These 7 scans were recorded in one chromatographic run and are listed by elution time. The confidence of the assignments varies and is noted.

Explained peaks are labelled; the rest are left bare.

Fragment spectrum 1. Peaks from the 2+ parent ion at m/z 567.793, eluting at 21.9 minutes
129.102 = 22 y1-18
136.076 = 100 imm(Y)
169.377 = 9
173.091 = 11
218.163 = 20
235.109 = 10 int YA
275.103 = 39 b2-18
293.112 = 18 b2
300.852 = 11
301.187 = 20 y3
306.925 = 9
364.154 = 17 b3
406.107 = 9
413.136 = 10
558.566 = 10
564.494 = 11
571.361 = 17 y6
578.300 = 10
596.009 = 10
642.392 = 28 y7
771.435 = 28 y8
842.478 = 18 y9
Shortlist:
- [+42.0106]-SYAEAAAKGPK | 0.99
Modified residues: acetylation on the N-terminus | Measured neutral mass: 1133.571 Da | Order not shown by the fragments: S1-Y2, A6-K8, G9-K11

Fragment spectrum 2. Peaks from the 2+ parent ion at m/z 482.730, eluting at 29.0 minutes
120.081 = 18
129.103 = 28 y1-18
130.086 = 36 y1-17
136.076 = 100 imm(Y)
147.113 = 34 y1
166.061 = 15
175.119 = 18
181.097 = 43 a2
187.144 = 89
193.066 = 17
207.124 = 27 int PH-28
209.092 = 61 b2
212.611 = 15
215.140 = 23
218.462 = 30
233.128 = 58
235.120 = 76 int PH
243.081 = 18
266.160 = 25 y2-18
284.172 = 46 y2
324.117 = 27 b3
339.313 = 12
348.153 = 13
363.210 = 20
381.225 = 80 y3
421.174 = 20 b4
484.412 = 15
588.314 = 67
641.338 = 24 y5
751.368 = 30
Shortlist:
- [-17.0265]-QPDPYPHK | 0.99
Modified residues: cyclisation to pyroglutamate on the N-terminus | Measured neutral mass: 963.445 Da | Order not shown by the fragments: Q1-P2

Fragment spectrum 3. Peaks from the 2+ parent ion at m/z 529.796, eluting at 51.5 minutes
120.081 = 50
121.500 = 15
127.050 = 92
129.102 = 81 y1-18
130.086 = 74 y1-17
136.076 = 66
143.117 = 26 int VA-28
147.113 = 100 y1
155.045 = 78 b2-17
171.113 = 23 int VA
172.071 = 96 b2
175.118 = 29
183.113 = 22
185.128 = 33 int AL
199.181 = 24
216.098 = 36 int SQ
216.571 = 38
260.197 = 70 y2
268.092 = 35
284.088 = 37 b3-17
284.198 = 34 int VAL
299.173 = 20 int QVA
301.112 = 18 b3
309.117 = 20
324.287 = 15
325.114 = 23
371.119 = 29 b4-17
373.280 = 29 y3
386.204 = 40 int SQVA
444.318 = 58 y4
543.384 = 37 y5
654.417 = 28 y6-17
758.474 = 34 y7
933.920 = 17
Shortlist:
- GNESQVALIK | 0.99
Modified residues: none | Measured neutral mass: 1057.577 Da | Order not shown by the fragments: G1-N2, S4-Q5

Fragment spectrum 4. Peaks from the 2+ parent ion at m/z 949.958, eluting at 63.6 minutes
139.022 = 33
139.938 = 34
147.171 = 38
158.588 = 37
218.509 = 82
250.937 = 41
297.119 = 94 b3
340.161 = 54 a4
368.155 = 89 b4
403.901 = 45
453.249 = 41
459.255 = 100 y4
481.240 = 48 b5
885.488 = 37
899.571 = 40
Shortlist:
- [-17.0265]-QQGAIETAQEASKDPQSK | 0.60
Measured neutral mass: 1897.901 Da

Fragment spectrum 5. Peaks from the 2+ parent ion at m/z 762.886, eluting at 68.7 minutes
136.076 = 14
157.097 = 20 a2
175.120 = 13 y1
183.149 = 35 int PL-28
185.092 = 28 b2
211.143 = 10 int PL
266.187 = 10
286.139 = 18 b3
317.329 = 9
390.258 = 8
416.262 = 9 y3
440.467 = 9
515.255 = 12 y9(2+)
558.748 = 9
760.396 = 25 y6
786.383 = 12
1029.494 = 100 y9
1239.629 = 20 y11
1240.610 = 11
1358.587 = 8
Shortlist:
- SPTPLPGDSEQQLR | 0.90
Modified residues: none | Measured neutral mass: 1523.757 Da | Order not shown by the fragments: S1-P2, P4-L5, P6-D8, S9-Q11, Q12-L13

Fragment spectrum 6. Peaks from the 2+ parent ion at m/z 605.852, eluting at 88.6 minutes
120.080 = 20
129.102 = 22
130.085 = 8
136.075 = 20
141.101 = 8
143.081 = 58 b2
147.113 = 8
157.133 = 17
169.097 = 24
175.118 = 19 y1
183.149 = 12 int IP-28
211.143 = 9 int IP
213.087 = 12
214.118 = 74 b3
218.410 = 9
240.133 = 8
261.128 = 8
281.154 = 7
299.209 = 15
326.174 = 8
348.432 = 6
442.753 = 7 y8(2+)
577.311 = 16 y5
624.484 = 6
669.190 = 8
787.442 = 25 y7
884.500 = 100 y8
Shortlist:
- AAAIPPITGMLR | 0.99
Modified residues: none | Measured neutral mass: 1209.689 Da | Order not shown by the fragments: P6-I7, T8-L11

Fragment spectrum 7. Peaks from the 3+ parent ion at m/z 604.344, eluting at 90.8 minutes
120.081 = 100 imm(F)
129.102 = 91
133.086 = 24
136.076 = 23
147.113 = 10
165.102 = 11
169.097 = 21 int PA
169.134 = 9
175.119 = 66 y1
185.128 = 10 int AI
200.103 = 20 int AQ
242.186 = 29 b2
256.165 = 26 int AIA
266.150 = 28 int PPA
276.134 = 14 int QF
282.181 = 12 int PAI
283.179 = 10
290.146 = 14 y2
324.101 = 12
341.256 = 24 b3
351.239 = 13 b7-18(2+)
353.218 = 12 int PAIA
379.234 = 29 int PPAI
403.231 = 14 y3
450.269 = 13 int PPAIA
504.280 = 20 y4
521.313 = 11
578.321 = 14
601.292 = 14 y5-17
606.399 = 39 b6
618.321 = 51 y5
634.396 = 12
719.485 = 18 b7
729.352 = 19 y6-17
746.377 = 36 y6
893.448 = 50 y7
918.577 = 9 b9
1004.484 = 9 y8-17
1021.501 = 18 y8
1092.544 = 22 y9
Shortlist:
- LKVPPAIAQFQNTLDR | 0.99
Modified residues: none | Measured neutral mass: 1810.010 Da | Order not shown by the fragments: L1-K2, P4-A6

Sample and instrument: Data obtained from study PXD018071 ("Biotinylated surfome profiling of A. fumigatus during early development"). Organism of origin: Aspergillus fumigatus CEA10. Sample conditions: strain: CEA10; extract: SDS buffer extract. Digestion protease: trypsin. Which instrument? Q Exactive HF.